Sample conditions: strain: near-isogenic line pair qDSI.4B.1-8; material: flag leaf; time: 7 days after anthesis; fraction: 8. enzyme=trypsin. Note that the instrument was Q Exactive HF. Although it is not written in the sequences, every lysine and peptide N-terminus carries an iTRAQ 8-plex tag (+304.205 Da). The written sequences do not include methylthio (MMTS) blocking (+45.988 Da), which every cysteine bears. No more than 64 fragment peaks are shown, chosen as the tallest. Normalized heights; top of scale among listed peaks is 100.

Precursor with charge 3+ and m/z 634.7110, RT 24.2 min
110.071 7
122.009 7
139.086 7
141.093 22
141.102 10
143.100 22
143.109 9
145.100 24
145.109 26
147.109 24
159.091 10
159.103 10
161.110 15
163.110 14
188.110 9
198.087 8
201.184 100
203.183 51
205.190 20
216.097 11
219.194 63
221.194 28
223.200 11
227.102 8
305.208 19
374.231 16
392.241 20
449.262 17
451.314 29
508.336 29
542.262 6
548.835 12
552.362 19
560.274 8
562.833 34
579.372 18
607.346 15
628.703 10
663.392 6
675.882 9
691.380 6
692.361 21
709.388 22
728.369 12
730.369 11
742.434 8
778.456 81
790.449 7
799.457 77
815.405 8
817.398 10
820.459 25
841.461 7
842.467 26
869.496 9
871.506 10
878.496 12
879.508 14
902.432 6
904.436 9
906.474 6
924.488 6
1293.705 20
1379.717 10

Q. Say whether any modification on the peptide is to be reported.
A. No.

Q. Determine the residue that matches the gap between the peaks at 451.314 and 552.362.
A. They sit 101.048 apart, and that matches threonine (T) (residue mass 101.048).

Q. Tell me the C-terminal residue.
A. Lysine, symbol K.

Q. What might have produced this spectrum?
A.
* SGWGKPETK (99%)

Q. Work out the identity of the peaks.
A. 778.456 = y4; 562.833 = b5(2+); 451.314 = y1; 692.361 = b4; 392.241 = b1; 305.208 = cleaved tag; 552.362 = y2; 449.262 = b2; 607.346 = a3; 159.091 = W immonium; 628.703 = prec-18(3+); 675.882 = b7(2+); 663.392 = y3-18

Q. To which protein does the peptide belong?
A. L-ascorbate peroxidase (LOC123140069, A0A3B6PVU5), residues 277 to 285; the same sequence is also encoded elsewhere (other genes: 23).

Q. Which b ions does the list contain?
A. b1, b2, b4, b5 and b7.

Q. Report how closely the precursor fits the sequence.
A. Expected m/z 634.7119; deviation -1.4 ppm.